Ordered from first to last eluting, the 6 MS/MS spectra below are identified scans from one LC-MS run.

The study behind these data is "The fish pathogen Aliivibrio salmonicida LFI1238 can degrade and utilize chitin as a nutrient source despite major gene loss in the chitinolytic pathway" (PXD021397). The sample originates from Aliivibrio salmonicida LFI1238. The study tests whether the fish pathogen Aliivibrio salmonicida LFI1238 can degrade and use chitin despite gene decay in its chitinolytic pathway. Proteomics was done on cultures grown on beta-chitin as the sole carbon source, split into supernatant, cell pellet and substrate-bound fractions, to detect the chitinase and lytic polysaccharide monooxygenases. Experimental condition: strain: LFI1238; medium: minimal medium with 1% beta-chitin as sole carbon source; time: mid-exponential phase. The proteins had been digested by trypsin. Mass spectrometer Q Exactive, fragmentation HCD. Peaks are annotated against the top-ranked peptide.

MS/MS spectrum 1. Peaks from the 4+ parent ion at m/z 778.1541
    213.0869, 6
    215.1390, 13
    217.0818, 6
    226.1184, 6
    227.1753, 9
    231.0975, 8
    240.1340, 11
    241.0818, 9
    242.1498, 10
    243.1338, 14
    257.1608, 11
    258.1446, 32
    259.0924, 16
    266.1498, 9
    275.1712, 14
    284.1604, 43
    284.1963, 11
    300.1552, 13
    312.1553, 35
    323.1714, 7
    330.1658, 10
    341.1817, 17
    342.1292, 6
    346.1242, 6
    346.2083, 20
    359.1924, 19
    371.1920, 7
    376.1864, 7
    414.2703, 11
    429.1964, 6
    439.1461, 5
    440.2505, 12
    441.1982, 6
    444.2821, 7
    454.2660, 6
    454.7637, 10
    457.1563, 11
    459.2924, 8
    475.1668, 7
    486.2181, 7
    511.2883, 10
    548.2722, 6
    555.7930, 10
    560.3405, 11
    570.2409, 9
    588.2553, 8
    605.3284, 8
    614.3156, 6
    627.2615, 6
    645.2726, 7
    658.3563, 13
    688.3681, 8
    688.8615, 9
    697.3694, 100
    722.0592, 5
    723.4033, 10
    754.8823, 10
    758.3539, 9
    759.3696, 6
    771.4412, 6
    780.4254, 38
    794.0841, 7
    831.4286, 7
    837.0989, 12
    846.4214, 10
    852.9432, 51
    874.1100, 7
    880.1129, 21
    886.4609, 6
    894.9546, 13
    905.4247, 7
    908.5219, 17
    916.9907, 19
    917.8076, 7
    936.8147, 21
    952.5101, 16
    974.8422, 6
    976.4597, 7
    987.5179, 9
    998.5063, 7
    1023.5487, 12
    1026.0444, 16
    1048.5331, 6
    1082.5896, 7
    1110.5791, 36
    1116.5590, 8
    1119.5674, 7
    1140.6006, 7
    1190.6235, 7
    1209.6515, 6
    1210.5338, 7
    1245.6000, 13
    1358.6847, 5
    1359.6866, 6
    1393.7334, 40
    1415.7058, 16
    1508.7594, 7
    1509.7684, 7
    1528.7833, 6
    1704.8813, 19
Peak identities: {"y2": 275.17, "y3": 346.21, "y4": 459.29, "y5": 560.34, "y6": 723.40, "y7": 780.43, "y8": 908.52, "y8++": 454.76, "y9": 1023.55, "y10": 1110.58, "y10++": 555.79, "y11": 1209.65, "y11++": 605.33, "y13": 1393.73, "y13++": 697.37, "y14": 1508.76, "y14++": 754.88, "y16": 1704.88, "y16++": 852.94, "y17++": 916.99, "y18++": 952.51, "y19++": 1026.04, "y20++": 1082.59, "y20+++": 722.06, "y22++": 1190.62, "y22+++": 794.08, "y23+++": 837.10, "y24+++": 880.11, "y25+++": 917.81, "y26+++": 936.81, "b4": 359.19, "y2-H2O": 257.16, "y2-NH3": 258.14, "y13-H2O++": 688.37, "y13-NH3++": 688.86, "b3-H2O": 284.16, "b4-H2O": 341.18, "b5-H2O": 454.27, "int. DP": 213.09, "int. TL": 215.14, "int. TD": 217.08, "int. ET": 231.10, "int. EE-H2O": 241.08, "int. LE": 243.13, "int. EE": 259.09, "int. LGL": 284.20, "int. GLE": 300.16, "int. PVD": 312.16, "int. TDL": 330.17, "int. ETD": 346.12, "int. PSVS": 371.19, "int. DLF": 376.19, "int. GLEE": 429.20, "int. KPVD": 440.25, "int. EETD": 475.17, "int. PSVSD": 486.22, "int. PSVSDK": 614.32, "y14 isotope": 1509.77}
What it could be:
* TSLGLEETDLFAKPVDPSVSDKGYTLAQK (0.99)
Intensity explained: 73%

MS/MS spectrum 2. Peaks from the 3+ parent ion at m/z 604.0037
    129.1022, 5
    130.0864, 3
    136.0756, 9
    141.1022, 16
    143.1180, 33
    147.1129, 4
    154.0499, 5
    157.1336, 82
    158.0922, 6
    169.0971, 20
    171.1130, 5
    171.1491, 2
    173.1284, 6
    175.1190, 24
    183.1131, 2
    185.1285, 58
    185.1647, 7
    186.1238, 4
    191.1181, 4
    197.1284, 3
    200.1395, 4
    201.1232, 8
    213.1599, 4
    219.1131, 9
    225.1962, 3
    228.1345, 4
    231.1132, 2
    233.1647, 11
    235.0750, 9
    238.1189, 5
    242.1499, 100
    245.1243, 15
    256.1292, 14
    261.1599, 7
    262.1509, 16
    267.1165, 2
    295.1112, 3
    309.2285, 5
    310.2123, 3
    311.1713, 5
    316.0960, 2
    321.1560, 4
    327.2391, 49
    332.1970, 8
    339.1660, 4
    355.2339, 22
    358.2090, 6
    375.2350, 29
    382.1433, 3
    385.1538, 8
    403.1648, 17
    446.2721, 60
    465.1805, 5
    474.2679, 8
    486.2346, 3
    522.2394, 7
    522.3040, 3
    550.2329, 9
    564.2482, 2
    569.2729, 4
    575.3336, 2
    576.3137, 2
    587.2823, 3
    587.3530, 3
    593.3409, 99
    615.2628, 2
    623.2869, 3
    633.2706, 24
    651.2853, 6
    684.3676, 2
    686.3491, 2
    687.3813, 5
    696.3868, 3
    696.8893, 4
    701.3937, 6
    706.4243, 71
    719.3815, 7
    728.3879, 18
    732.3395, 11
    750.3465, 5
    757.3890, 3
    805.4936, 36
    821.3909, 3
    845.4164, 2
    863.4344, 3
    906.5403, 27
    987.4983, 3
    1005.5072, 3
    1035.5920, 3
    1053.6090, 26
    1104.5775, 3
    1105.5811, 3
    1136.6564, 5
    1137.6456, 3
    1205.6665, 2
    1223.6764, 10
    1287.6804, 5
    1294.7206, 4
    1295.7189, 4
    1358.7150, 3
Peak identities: {"y1": 175.12, "y2": 262.15, "y3": 375.24, "y4": 446.27, "y5": 593.34, "y6": 706.42, "y7": 805.49, "y8": 906.54, "y9": 1053.61, "y11": 1287.68, "y12": 1358.72, "y13++": 728.39, "b2": 185.13, "b3": 242.15, "b4": 355.23, "b8": 757.39, "b10": 1005.51, "b11": 1104.58, "y1-NH3": 158.09, "y2-NH3": 245.12, "y3-NH3": 358.21, "y5-H2O": 575.33, "y5-NH3": 576.31, "y9-H2O": 1035.59, "y11-CH4SO": 1223.68, "y12-CH4SO": 1294.72, "y13-CH4SO++": 696.39, "y13-H2O++": 719.38, "b10-H2O": 987.50, "a2": 157.13, "a4": 327.24, "int. PA-CO": 141.10, "int. IG-CO": 143.12, "int. PA": 169.10, "int. IG": 171.11, "int. TV-CO": 173.13, "int. TV-H2O": 183.11, "int. VI-CO": 185.16, "int. FA-CO": 191.12, "int. TV": 201.12, "int. VI": 213.16, "int. FA": 219.11, "int. IF-CO": 233.16, "int. SM(ox)": 235.08, "int. PAS-H2O": 238.12, "int. PAS": 256.13, "int. IF": 261.16, "int. M(ox)F-CO": 267.12, "int. M(ox)F": 295.11, "int. IFA": 332.20, "int. SM(ox)F": 382.14, "int. PASM(ox)": 403.16, "int. PASM(ox)F": 550.23, "int. PASM(ox)FT": 651.29, "y13-CH4SO++ isotope": 696.89, "b11 isotope": 1105.58, "y12-CH4SO isotope": 1295.72}
What it could be:
* AIGIPASM(ox)FTVIFALSR (0.99)
Intensity explained: 84%

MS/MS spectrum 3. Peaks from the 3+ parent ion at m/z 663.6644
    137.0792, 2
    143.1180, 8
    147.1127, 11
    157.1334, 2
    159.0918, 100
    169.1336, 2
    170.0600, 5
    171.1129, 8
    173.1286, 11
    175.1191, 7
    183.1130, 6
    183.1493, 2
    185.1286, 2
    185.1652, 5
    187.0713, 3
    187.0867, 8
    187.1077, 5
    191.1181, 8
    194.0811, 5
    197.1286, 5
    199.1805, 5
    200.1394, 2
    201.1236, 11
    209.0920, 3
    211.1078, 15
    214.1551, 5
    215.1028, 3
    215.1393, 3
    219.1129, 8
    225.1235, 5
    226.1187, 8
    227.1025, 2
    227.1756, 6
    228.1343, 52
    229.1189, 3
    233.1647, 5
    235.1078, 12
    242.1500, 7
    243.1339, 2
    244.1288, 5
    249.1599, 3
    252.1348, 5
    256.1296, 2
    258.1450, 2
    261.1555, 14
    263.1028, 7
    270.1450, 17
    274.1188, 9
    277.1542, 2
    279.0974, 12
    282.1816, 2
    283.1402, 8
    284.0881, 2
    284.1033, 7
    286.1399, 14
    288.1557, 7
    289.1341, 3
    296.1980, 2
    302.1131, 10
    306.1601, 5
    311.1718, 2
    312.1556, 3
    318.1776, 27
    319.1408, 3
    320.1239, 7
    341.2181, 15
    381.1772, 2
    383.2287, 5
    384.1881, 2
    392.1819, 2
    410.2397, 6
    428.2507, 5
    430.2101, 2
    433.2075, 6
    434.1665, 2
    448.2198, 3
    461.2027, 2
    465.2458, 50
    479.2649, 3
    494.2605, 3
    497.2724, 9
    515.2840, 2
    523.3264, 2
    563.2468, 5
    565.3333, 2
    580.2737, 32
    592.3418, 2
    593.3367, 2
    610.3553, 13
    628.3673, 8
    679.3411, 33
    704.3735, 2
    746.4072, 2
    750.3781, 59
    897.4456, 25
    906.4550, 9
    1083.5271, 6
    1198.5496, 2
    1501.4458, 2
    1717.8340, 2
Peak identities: {"y1": 147.11, "y2": 261.16, "y3": 318.18, "y4": 465.25, "y5": 580.27, "y6": 679.34, "y7": 750.38, "y8": 897.45, "y9": 1083.53, "y10": 1198.55, "b2": 228.13, "b3": 341.22, "b4": 428.25, "b5": 515.28, "b6": 628.37, "b8": 906.46, "y2-NH3": 244.13, "y4-NH3": 448.22, "y5-NH3": 563.25, "b2-NH3": 211.11, "b4-H2O": 410.24, "b5-H2O": 497.27, "b6-H2O": 610.36, "a2": 200.14, "int. AV-CO": 143.12, "int. AV": 171.11, "int. LS-CO": 173.13, "int. LS-H2O": 183.11, "int. VD-CO": 187.11, "int. FA-CO": 191.12, "int. LS": 201.12, "int. QL-CO": 214.16, "int. VD": 215.10, "int. FA": 219.11, "int. DF-CO": 235.11, "int. QL": 242.15, "int. IY-CO": 249.16, "int. DF": 263.10, "int. LSS-H2O": 270.15, "int. DW-CO": 274.12, "int. IY": 277.15, "int. YD": 279.10, "int. AVD": 286.14, "int. LSS": 288.16, "int. DW": 302.11, "int. FGN": 319.14, "int. DFG": 320.12, "int. IYD": 392.18, "int. FAVD": 433.21, "int. DFGN": 434.17, "imm(W)": 159.09}
What it could be:
* VQLSSIYDWFAVDFGNK (0.99)
Intensity explained: 81%

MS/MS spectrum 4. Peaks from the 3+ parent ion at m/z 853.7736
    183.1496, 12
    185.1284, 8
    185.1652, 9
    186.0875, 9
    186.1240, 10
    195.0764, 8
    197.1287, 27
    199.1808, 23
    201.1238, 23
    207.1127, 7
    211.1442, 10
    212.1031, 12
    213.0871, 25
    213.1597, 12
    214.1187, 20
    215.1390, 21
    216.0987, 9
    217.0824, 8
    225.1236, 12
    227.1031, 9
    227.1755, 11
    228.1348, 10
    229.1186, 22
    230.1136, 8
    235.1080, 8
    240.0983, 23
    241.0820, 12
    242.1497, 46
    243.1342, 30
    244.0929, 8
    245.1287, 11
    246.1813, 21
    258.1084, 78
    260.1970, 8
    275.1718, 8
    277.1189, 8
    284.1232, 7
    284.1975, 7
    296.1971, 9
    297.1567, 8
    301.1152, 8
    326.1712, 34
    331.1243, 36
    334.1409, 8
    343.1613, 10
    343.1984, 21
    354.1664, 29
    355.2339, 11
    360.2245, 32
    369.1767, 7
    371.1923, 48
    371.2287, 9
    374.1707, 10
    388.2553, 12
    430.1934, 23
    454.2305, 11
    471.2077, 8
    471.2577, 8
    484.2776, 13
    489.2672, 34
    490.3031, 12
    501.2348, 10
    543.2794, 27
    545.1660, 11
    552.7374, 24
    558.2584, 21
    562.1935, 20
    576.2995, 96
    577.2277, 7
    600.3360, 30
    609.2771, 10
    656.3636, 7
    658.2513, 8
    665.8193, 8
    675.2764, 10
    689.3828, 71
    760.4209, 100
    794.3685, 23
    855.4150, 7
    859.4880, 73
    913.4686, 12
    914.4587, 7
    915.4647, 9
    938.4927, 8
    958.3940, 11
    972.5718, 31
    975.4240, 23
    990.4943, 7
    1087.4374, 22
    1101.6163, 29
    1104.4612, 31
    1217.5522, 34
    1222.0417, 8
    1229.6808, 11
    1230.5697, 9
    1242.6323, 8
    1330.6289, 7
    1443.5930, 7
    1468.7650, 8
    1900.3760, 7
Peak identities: {"y2": 246.18, "y3": 360.22, "y4": 489.27, "y5": 576.30, "y6": 689.38, "y7": 760.42, "y8": 859.49, "y9": 972.57, "y10": 1101.62, "y11": 1229.68, "b2": 186.09, "b3": 301.12, "b5": 562.19, "b6": 675.28, "b9": 975.42, "b10": 1104.46, "b11": 1217.55, "b12": 1330.63, "y3-NH3": 343.20, "y4-H2O": 471.26, "b5-NH3": 545.17, "b6-NH3": 658.25, "b9-NH3": 958.39, "b10-NH3": 1087.44, "int. LVA": 284.20, "int. SEN": 331.12, "int. NVE": 343.16, "int. LIQ": 355.23, "int. IQE": 371.19, "int. VALS": 371.23, "int. SNVE": 430.19, "int. ELIQ": 484.28}
What it could be:
* ANDNM(ox)ISNVELIQELVALSENVK (0.99)
Intensity explained: 47%

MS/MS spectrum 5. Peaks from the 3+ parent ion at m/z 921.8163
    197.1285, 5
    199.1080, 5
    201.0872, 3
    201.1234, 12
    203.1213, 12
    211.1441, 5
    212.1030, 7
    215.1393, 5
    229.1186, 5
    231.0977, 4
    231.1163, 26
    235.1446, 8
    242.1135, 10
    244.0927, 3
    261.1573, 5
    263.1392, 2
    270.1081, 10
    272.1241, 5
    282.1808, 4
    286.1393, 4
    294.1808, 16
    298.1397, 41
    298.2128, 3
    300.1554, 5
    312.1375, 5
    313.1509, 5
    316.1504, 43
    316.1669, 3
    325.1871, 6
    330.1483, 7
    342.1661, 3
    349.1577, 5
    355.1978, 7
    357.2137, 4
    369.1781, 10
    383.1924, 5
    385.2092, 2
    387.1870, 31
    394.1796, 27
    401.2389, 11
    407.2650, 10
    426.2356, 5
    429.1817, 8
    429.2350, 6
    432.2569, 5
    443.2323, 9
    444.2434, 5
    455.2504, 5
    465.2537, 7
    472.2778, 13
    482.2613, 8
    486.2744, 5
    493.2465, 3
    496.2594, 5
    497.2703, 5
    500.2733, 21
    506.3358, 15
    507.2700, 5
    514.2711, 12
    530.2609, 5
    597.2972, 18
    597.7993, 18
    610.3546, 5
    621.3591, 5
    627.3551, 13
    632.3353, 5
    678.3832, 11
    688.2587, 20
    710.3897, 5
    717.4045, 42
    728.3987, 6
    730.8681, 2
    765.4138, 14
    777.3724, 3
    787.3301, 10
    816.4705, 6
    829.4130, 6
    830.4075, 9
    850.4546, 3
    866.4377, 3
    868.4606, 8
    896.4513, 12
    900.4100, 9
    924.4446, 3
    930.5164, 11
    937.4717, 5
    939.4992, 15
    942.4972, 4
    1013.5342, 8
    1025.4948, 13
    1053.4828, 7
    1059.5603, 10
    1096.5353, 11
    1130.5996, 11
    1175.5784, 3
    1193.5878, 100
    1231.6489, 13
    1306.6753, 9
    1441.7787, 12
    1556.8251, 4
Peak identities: {"y6": 717.40, "y7": 816.47, "y8": 930.52, "y9": 1059.56, "y10": 1130.60, "y11": 1231.65, "y13": 1441.78, "b2": 231.12, "b3": 394.18, "b4": 493.25, "a2": 203.12, "a4": 465.25}
What it could be:
* MVYVPGDLFSVNPLTAENVPNLFAR (0.90)
Intensity explained: 18%
Further peaks fit a co-eluting peptide: LSDLAPTMLALTGTAIPAEMSGDVLFK (3+), giving b2 201.12, y2 294.18, b3 316.15, y3 407.27, b4 429.24, b5 500.27, y4 506.34, y5 621.36, y6 678.38, y7 765.41, b8 829.41, y8 896.45, b9 942.50, b10 1013.53, y9 1025.49, y10 1096.54, y11 1193.59, y12 1306.68

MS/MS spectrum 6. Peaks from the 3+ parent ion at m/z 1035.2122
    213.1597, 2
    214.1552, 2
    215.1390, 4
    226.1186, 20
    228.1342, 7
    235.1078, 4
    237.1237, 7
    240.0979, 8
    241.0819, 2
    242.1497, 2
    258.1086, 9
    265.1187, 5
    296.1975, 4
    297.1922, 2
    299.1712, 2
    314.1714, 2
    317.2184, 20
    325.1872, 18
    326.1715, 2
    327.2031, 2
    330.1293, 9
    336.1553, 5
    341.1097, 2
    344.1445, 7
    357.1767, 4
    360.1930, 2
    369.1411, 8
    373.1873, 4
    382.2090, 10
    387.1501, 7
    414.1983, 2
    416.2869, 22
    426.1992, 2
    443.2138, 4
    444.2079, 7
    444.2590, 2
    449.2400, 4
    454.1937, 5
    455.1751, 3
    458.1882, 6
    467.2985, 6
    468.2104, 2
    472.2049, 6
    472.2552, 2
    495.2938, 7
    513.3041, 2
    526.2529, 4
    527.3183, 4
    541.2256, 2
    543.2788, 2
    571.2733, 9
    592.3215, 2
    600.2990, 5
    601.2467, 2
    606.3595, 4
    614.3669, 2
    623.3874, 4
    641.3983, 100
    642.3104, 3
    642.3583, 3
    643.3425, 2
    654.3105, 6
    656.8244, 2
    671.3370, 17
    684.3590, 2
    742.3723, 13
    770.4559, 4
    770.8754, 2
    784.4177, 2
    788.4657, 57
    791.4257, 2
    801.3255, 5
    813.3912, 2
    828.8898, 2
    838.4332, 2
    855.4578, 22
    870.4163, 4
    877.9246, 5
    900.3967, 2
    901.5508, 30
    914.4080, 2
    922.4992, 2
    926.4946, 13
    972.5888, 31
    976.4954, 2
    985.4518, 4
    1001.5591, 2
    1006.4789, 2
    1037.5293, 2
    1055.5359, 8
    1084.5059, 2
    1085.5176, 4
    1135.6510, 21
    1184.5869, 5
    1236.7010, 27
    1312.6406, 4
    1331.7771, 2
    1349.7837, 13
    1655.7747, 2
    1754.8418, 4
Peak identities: {"y3": 317.22, "y4": 416.29, "y6": 641.40, "y7": 788.47, "y8": 901.55, "y9": 972.59, "y10": 1135.65, "y11": 1236.70, "y12": 1349.78, "b4": 444.21, "b6": 671.34, "b7": 742.37, "b8": 855.46, "b9": 926.49, "b10": 1055.54, "b11": 1184.59, "b12": 1312.64, "b12++": 656.82, "b14++": 770.88, "b15": 1655.77, "b16": 1754.84, "b16++": 877.92, "y5-NH3": 527.32, "y12-H2O": 1331.78, "b4-H2O": 426.20, "b5-NH3": 541.23, "b6-NH3": 654.31, "b8-NH3": 838.43, "b10-H2O": 1037.53, "a6": 643.34, "int. VL": 213.16, "int. QI-CO": 214.16, "int. LT": 215.14, "int. PQ": 226.12, "int. NI": 228.13, "int. YA": 235.11, "int. TY-CO": 237.12, "int. EQ-H2O": 240.10, "int. QI": 242.15, "int. EQ": 258.11, "int. TY": 265.12, "int. NIA": 299.17, "int. LAE": 314.17, "int. PQV": 325.19, "int. AEE": 330.13, "int. TYA": 336.16, "int. IDD": 344.14, "int. QID": 357.18, "int. EEQ-H2O": 369.14, "int. FPQ": 373.19, "int. PQVG": 382.21, "int. EEQ": 387.15, "int. DNIA": 414.20, "int. LAEE": 443.21, "int. LTYA": 449.24, "int. AEEQ": 458.19, "int. EDNI": 472.20, "int. FPQV": 472.26, "int. PQVGL": 495.29}
What it could be:
* AKEDNIALAEEQIDDVLTYALFPQVGLK (0.99)
Intensity explained: 84%